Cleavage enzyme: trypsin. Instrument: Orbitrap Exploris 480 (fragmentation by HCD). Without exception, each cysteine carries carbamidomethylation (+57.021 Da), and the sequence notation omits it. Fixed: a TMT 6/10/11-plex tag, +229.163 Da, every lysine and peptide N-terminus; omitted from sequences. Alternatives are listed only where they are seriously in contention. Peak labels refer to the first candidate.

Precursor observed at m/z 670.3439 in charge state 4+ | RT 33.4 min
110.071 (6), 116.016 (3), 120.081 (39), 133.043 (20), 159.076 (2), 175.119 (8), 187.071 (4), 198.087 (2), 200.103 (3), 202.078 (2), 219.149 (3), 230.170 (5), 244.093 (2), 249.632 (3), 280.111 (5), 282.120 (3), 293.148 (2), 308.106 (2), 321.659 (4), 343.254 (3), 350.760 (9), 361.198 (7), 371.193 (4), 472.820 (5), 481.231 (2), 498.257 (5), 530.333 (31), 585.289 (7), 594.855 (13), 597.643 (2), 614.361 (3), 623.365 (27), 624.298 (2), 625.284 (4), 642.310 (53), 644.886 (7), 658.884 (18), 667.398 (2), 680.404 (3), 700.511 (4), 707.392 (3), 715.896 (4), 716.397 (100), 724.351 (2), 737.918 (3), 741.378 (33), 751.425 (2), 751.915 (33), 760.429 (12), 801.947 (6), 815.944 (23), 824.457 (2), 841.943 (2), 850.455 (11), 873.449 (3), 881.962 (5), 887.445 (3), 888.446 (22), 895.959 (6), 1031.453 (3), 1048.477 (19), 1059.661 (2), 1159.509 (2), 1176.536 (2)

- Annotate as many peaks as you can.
  immonium H (110.07) | immonium F (120.08) | immonium C(cam) (133.04) | internal-EG-CO (159.08) | y1+ (175.12) | internal-EG (187.07) | internal-AQ (200.10) | whole tag (230.17) | internal-GAD (244.09) | y3++ (249.63) | internal-CF-CO (280.11) | internal-GSH (282.12) | y4++ (293.15) | internal-CF (308.11) | y5++ (321.66) | b1+ (343.25) | b2++ (350.76) | y2+ (361.20) | y6++ (371.19) | b4++ (472.82) | y3-NH3+ (481.23) | y3+ (498.26) | b5++ (530.33) | y4+ (585.29) | b6++ (594.86) | b7-H2O++ (614.36) | b7++ (623.37) | y5-NH3+ (625.28) | y5+ (642.31) | b8++ (658.88) | b2+ (700.51) | b9-H2O++ (707.39) | b9++ (716.40) | y6-NH3+ (724.35) | y6+ (741.38) | b10++ (751.92) | b11++ (815.94) | b12-NH3++ (887.45) | y7+ (888.45) | b12++ (895.96) | y8-NH3+ (1031.45) | y8+ (1048.48) | b5+ (1059.66) | y9-NH3+ (1159.51) | y9+ (1176.54)

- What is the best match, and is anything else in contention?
  IKPFDEGADAQCFVGSHWR - 99%